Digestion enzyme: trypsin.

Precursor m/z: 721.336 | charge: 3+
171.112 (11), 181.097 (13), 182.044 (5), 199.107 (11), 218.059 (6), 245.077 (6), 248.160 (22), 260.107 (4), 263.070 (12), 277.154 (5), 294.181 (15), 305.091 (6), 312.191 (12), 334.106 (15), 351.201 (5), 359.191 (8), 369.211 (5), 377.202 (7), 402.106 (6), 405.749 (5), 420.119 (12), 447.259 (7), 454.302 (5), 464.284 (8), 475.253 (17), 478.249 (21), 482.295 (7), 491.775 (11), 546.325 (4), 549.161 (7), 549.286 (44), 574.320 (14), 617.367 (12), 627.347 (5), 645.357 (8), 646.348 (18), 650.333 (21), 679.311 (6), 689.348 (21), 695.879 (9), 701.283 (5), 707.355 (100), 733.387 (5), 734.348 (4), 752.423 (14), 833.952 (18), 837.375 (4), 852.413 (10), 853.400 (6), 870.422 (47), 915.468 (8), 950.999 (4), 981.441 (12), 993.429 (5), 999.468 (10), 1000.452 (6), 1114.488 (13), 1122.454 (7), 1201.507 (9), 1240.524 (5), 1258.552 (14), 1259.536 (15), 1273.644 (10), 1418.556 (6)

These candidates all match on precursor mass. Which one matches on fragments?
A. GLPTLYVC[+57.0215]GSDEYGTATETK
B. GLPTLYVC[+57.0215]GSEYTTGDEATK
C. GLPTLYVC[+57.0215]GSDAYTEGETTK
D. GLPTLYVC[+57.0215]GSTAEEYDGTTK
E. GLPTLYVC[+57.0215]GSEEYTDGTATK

Result: A, GLPTLYVC[+57.0215]GSDEYGTATETK.

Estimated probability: 99%
Ions assigned: b2+ = 171.112 | PT-H2O internal = 181.097 | PT internal = 199.107 | C[+57.0215]G internal = 218.059 | DE internal = 245.077 | y2+ = 248.160 | VC[+57.0215] internal = 260.107 | LY internal = 277.154 | LPT-H2O internal = 294.181 | C[+57.0215]GS internal = 305.091 | LPT internal = 312.191 | b4-H2O+ = 351.201 | y3-H2O+ = 359.191 | b4+ = 369.211 | y3+ = 377.202 | C[+57.0215]GSD internal = 420.119 | a5+ = 454.302 | b5-H2O+ = 464.284 | PTLY internal = 475.253 | y4+ = 478.249 | b5+ = 482.295 | y5+ = 549.286 | PTLYV internal = 574.320 | a6+ = 617.367 | b6-H2O+ = 627.347 | b6+ = 645.357 | y6+ = 650.333 | y7-H2O+ = 689.348 | y13-NH3++ = 701.283 | y7+ = 707.355 | PTLYVC[+57.0215] internal = 734.348 | y8-H2O+ = 852.413 | y8-NH3+ = 853.400 | y8+ = 870.422 | y9-H2O+ = 981.441 | y9+ = 999.468 | y10+ = 1114.488 | y11+ = 1201.507 | y12-H2O+ = 1240.524 | y12+ = 1258.552 | y13+ = 1418.556